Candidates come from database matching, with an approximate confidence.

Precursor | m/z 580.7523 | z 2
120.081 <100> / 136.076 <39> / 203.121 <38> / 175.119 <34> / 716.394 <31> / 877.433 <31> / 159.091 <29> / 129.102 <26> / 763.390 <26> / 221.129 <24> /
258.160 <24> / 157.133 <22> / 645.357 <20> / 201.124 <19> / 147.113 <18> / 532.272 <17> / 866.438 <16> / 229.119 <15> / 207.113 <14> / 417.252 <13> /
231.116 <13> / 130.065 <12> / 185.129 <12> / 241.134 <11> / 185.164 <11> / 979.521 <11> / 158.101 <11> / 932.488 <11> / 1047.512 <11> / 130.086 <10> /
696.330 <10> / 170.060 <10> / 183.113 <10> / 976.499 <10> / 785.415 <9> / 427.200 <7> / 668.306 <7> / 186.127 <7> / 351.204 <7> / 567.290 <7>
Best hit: MVMMGMEFGK
Probability: 90%
PTMs: none; Calculated monoisotopic mass: 1159.4898 Da; Intensity explained: 29%; Stretches of unproven order: M1-V2, G5-E7, F8-G9
Peak assignments: {"F immonium": 120.081, "y1-H2O+": 129.102, "y1-NH3+": 130.086, "y1+": 147.113, "a2+": 203.121, "b2+": 231.116, "y3+": 351.204, "y6+": 668.306}

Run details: enzyme=trypsin. Note that the data were acquired on Q Exactive HF with HCD fragmentation.